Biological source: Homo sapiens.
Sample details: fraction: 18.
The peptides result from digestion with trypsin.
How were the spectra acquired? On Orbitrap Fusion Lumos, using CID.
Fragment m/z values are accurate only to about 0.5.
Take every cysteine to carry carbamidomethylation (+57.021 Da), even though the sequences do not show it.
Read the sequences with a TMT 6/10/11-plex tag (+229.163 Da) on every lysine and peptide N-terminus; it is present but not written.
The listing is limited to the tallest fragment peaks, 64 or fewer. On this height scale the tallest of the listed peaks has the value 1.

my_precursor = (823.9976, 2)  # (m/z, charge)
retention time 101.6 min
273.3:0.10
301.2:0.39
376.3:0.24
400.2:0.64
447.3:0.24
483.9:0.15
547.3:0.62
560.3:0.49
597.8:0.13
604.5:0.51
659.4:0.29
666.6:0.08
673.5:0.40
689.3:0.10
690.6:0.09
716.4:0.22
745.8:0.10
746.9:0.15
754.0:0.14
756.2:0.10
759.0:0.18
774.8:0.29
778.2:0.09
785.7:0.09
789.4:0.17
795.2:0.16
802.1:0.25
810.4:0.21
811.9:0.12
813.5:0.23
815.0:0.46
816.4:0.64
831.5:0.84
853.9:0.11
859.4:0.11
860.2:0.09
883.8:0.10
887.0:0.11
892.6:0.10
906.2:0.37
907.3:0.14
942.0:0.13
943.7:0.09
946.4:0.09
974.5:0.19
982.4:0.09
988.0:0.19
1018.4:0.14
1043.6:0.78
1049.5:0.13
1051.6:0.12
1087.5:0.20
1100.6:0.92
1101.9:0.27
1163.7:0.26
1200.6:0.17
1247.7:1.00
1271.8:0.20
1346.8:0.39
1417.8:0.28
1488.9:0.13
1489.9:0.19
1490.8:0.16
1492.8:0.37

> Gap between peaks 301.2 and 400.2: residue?
That is a gap of 99.0, so it matches valine (V) (residue mass 99.1).

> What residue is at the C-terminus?
Lysine, written K.

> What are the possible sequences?
AVFGPDGTLLAK
Probability correct: 99%

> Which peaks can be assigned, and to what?
1247.7 y10, 1100.6 y9, 831.5 y6, 1043.6 y8, 816.4 b6, 400.2 b2, 547.3 b3, 604.5 b4, 560.3 y3, 815.0 parent-18^2, 673.5 y4, 301.2 b1, 1346.8 y11, 376.3 y1, 447.3 y2, 813.5 y6-18, 1271.8 b11, 1087.5 b9, 974.5 b8, 1200.6 b10, 273.3 a1

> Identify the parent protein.
Omega-amidase NIT2 (NIT2, Q9NQR4), residues 98 to 109.

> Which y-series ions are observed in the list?
y1, y2, y3, y4, y6, y8, y9, y10 and y11.

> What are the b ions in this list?
b1, b2, b3, b4, b6, b8, b9, b10 and b11.

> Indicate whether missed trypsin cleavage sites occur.
Missed sites: 0.